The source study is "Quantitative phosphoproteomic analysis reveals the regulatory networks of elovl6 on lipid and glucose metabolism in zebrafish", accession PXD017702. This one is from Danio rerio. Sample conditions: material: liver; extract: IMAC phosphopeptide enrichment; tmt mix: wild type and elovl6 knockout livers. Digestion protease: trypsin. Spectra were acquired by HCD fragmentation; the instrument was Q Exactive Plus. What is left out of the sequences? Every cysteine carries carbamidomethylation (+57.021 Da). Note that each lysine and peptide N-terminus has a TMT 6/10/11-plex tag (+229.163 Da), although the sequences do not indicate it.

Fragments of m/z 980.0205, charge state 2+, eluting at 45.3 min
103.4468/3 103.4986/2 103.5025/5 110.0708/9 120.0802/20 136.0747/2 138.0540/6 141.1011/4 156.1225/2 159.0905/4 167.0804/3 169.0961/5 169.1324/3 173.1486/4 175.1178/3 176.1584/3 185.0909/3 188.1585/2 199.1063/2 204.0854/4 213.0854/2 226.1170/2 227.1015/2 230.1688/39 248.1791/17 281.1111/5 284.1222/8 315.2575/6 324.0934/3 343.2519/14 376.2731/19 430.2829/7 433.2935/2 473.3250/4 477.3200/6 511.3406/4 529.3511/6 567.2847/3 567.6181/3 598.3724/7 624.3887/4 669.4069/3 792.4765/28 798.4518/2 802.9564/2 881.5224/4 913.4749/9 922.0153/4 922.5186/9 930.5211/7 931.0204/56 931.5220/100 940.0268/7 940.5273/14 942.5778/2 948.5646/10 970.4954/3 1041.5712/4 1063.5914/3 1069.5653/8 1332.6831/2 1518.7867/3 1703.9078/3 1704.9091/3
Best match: ISVS[+79.9663]AEDGVPAFTK
Chance of being right: 99%
Modifications: phosphorylation on S4
Elemental formula: C79[13C]8H142N17[15N]2O29P
Calculated monoisotopic mass: 1958.0168 Da
Precursor mass error: +4.9 ppm
Cleavages seen: 9 of 13
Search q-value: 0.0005
Ion assignments: imm. F at 120.08 | PA-CO internal at 141.10 | PA internal at 169.10 | cleaved tag at 230.17 | a1 at 315.26 | b1 at 343.25 | y1 at 376.27 | b2 at 430.28 | y2 at 477.32 | b3-H2O at 511.34 | b3 at 529.35 | b4-H3PO4 at 598.37 | y3 at 624.39 | b5-H3PO4 at 669.41 | y5 at 792.48 | b6-H3PO4 at 798.45 | b7-H3PO4 at 913.47 | precursor-H3PO4 2+ at 931.02 | precursor-H3PO4 2+ iso1 at 931.52 | y7 at 948.56 | b8-H3PO4 at 970.50 | y8 at 1063.59 | b9-H3PO4 at 1069.57 | y11-H3PO4 at 1332.68 | y13-H3PO4 at 1518.79